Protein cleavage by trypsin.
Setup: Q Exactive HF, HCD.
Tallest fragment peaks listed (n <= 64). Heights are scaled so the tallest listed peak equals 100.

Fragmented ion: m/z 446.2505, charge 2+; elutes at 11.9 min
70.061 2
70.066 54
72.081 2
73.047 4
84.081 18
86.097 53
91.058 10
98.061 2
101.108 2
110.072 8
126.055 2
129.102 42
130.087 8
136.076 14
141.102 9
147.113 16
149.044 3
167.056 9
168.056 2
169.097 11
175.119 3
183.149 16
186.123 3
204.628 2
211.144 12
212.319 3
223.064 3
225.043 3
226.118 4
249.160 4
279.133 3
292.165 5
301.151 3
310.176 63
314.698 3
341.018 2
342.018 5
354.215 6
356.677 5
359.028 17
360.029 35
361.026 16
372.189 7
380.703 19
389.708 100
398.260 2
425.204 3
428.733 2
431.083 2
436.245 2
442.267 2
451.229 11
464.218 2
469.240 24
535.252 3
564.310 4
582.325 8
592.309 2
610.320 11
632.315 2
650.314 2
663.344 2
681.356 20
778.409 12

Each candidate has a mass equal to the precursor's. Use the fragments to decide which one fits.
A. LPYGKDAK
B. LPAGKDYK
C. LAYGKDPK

Best fit: B
The counts of b and y ions that match are 5 for A, 9 for B and 3 for C.

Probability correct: 99%
Explained peaks: {"y7²⁺": 389.71, "y2": 310.18, "imm. P": 70.07, "imm. L/I": 86.10, "y1-H2O": 129.10, "int. PAGKD": 469.24, "y6": 681.36, "y7-H2O²⁺": 380.70, "imm. K-NH3": 84.08, "a2": 183.15, "y1": 147.11, "imm. Y": 136.08, "y7": 778.41, "b2": 211.14, "int. PA": 169.10, "y5": 610.32, "int. PA-CO": 141.10, "b6": 582.33, "y1-NH3": 130.09, "int. AGKD": 372.19, "int. PAGK": 354.22, "y2-H2O": 292.17, "int. PAG": 226.12, "b6-H2O": 564.31, "int. GKD": 301.15, "int. GK": 186.12, "y3": 425.20, "y5-H2O": 592.31, "y6-H2O": 663.34, "imm. K": 101.11}